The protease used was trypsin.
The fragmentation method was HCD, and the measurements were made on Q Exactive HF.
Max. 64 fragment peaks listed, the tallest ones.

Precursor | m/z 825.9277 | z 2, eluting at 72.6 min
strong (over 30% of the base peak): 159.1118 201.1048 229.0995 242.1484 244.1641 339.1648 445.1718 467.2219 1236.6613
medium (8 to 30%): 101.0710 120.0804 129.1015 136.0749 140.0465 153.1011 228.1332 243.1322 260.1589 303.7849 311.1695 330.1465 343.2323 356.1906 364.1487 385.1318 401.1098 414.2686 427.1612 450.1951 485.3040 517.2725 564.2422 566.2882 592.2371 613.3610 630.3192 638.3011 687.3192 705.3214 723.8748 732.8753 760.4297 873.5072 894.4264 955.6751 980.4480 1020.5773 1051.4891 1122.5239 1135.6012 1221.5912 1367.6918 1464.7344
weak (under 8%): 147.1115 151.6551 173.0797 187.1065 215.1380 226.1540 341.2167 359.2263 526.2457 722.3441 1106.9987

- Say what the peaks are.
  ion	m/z
y2	244.1641
y11	1236.6613
a2	159.1118
int PMTD	445.1718
int AAV	242.1484
y7	760.4297
int PMTDFI	705.3214
int PMT	330.1465
y9	1020.5773
F immonium	120.0804
y10	1135.6012
y8	873.5072
int PMTDF	592.2371
y3	343.2323
y13²⁺	732.8753
y1-H2O	129.1015
y13-H2O²⁺	723.8748
y6	613.3610
y12	1367.6918
Q immonium	101.0710
y5	485.3040
y4	414.2686
y13	1464.7344
int TDF	364.1487
b2	187.1065
y1	147.1115
y2-H2O	226.1540

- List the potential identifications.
  SVPMTDFIFQAAVPK [99%]

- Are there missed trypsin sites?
  Missed cleavages: none.

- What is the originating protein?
  AP-1 complex subunit gamma (LOC116289305, A0A6P8HHK9, Actinia tenebrosa), residues 758 to 772.

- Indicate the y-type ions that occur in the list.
  y1, y2, y3, y4, y5, y6, y7, y8, y9, y10, y11, y12 and y13.

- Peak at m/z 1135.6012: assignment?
  The ion at m/z 1135.6012 is y10, corresponding to the last 10 residues (DFIFQAAVPK), charge 1+.